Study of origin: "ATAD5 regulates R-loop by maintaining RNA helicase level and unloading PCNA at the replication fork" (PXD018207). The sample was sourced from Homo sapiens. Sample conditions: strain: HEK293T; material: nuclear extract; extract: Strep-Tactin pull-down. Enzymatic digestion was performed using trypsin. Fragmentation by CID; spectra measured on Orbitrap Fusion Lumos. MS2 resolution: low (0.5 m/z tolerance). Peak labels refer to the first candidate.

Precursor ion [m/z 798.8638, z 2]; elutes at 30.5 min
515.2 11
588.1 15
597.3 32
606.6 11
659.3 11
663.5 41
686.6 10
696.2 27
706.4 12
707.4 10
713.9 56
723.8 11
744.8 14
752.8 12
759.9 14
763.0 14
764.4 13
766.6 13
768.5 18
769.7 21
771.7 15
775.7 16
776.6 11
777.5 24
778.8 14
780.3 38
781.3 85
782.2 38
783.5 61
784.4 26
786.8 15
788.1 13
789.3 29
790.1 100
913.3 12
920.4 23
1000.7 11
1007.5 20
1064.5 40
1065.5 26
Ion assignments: -
Peptide matches: no peptide assigned